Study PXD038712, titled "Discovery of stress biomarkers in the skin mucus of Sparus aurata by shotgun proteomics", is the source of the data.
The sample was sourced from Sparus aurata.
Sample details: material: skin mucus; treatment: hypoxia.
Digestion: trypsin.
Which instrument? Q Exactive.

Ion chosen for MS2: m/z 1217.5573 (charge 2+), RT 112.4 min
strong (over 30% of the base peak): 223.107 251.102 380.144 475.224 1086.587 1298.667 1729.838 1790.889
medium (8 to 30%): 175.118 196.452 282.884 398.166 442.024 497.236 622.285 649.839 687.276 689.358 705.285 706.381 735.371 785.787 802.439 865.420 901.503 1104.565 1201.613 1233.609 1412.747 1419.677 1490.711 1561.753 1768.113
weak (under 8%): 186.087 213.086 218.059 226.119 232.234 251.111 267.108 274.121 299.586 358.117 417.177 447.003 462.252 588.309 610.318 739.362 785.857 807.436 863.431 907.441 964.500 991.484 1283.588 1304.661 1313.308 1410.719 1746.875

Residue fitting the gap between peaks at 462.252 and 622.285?
Here the gap is 160.033, a match for cysteine (C) with carbamidomethylation with its residue mass of 160.031.

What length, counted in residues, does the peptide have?
23 amino acid residues.

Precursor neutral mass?
Mass (neutral) 2433.100 Da, computed as (m/z − 1.00728) × 2.

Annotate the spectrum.
274.121 b2; 462.252 y4; 497.236 internal PAAADA; 622.285 y5; 687.276 b7-H2O; 705.285 b7; 735.371 y6; 863.431 y7; 865.420 y16 2+; 991.484 y8; 1104.565 y9; 1233.609 y10; 1304.661 y11; 1419.677 y12; 1490.711 y13; 1561.753 y14; 1729.838 y16

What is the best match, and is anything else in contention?
LC[+57.0215]GGTSEPAAADAEIQQLC[+57.0215]DTVK
Est. probability: 99%
Other possibilities: none in contention

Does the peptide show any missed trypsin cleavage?
Missed cleavages: none.